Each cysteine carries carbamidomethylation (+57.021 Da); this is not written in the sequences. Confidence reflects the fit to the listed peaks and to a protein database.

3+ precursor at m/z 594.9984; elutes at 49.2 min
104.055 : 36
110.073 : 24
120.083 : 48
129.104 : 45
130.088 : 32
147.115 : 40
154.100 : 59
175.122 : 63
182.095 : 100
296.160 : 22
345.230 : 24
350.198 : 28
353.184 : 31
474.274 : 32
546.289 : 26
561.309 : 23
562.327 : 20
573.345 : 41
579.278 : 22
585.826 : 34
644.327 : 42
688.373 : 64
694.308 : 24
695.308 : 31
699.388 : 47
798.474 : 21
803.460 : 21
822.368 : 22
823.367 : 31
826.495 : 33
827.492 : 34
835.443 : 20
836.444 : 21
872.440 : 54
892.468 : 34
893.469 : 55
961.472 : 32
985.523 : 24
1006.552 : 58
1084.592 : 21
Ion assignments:
| m/z | ion |
|---|---|
| 147.115 | y1 |
| 562.327 | y5 |
| 699.388 | y6 |
| 350.198 | y6^2 |
| 644.327 | b5 |
| 872.440 | b7 |
| 985.523 | b8 |
| 1084.592 | b9 |
| 129.104 | y1-H2O |
| 130.088 | y1-NH3 |
| 104.055 | immonium M |
| 110.073 | immonium H |
First choice: MRENLIDLVHNSTLK
Reliability: strong, 90%
Mods: none
Elemental formula: C76H131N23O24S
Calculated monoisotopic mass: 1781.9458 Da
Precursor error: +15.4 ppm
Intensity explained: 29%
Bond coverage: 6 of 14
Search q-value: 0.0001
Source protein: Glutaminase (glsA, A0A1D2KID4)
Residues: 1-15
Taxon: Brochothrix thermosphacta
Order taken from the database: M1-L5, I6-D7, N11-L14

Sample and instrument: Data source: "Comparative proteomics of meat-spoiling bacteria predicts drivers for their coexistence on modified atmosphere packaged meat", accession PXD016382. Conditions of this sample: material: bacterial cells; medium: meat simulation medium; time: exponential growth phase. Cleaved with trypsin. Fragmentation by HCD; spectra measured on Q Exactive HF-X.